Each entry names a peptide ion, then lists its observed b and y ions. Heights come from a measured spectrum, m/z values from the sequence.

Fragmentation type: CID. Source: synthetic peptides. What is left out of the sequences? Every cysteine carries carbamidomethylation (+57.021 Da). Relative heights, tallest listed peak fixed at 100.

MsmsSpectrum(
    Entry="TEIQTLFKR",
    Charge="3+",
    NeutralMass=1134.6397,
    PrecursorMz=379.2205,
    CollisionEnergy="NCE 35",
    mz_values=[152.1106, 175.1190, 225.6448, 231.0975, 282.1868, 303.2139, 332.7107, 344.1816, 396.7400, 450.2823, 453.2820, 472.2402, 517.8033, 563.3664, 573.2878, 664.4141, 686.3719, 792.4727],
    intensity_values=[1, 1, 1, 14, 1, 1, 1, 1, 5, 1, 100, 1, 9, 1, 1, 1, 1, 1],
    annotation=["y2^2", "y1", "y3^2", "b2", "y4^2", "y2", "y5^2", "b3", "y6^2", "y3", "y7^2", "b4", "y8^2", "y4", "b5", "y5", "b6", "y6"]
)

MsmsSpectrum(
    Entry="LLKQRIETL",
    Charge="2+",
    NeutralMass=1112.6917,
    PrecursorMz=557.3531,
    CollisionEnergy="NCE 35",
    mz_values=[227.1754, 233.1496, 242.1681, 316.1923, 320.2187, 355.2704, 362.1922, 376.7607, 441.2820, 444.2691, 475.2762, 483.3289, 491.8058, 500.8111, 631.3774, 639.4301, 752.5141, 759.4359, 881.5567, 887.5309, 982.6044, 1000.6149],
    intensity_values=[6, 6, 2, 1, 1, 3, 2, 2, 20, 100, 1, 12, 30, 34, 10, 4, 6, 36, 14, 21, 1, 1],
    annotation=["b2", "y2", "b4^2", "y5^2", "b5^2", "b3", "y3", "b6^2", "b7^2", "y7^2", "y4", "b4", "b8^2", "y8^2", "y5", "b5", "b6", "y6", "b7", "y7", "b8", "y8"]
)

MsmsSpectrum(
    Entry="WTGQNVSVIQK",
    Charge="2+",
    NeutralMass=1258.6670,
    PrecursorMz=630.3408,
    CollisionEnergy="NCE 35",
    mz_values=[275.1714, 288.1343, 337.2158, 345.1557, 388.2554, 394.2372, 458.2665, 473.2143, 486.7773, 487.3239, 537.3011, 574.3559, 587.2573, 673.4243, 686.3256, 773.3577, 787.4672, 872.4261, 915.5258, 972.5472, 985.5101, 1073.5950, 1113.5687],
    intensity_values=[10, 20, 1, 1, 28, 1, 1, 7, 2, 15, 6, 90, 5, 19, 13, 2, 34, 9, 9, 100, 7, 13, 8],
    annotation=["y2", "b2", "y6^2", "b3", "y3", "y7^2", "y8^2", "b4", "y9^2", "y4", "y10^2", "y5", "b5", "y6", "b6", "b7", "y7", "b8", "y8", "y9", "b9", "y10", "b10"]
)

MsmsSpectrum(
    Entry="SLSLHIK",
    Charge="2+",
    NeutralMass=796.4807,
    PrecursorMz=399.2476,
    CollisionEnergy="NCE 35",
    mz_values=[147.1128, 201.1234, 260.1969, 269.6528, 288.1554, 299.1896, 355.7316, 510.3398, 538.2984, 597.3719, 651.3824, 710.4559],
    intensity_values=[2, 19, 6, 1, 2, 4, 6, 6, 4, 100, 5, 1],
    annotation=["y1", "b2", "y2", "b5^2", "b3", "y5^2", "y6^2", "y4", "b5", "y5", "b6", "y6"]
)